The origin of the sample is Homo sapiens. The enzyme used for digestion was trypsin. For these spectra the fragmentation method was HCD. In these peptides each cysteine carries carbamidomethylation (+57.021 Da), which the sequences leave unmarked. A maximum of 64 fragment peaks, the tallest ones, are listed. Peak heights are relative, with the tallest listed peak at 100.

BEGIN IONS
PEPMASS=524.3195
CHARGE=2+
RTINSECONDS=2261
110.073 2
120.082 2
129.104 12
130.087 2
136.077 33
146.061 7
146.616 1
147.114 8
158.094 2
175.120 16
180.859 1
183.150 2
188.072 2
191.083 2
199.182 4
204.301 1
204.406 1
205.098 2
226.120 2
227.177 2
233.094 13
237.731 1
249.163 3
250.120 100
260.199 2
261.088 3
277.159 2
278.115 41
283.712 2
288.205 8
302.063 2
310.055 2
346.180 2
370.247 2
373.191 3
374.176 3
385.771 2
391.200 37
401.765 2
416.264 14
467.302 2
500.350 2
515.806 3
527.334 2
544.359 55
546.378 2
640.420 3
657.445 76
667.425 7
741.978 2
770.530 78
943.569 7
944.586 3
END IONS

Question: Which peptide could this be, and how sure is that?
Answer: NYLIKQIR
Estimated confidence: 0.99
Other possibilities: nothing close

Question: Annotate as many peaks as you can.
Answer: immonium Y at 136.077 | y1-NH3+ at 158.094 | y1+ at 175.120 | int. LI-CO at 199.182 | int. LI at 227.177 | int. YL-CO at 249.163 | a2+ at 250.120 | b2-NH3+ at 261.088 | int. YL at 277.159 | b2+ at 278.115 | y2+ at 288.205 | int. IKQ at 370.247 | b3-H2O+ at 373.191 | b3-NH3+ at 374.176 | y6++ at 385.771 | b3+ at 391.200 | y3+ at 416.264 | y7++ at 467.302 | parent-NH3++ at 515.806 | y4-NH3+ at 527.334 | y4+ at 544.359 | y5-NH3+ at 640.420 | y5+ at 657.445 | y6+ at 770.530

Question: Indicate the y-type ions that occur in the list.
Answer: y1, y2, y3, y4, y5, y6 and y7.

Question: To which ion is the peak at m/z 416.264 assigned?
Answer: The ion y3+ accounts for m/z 416.264: the last 3 residues (QIR), charge 1+.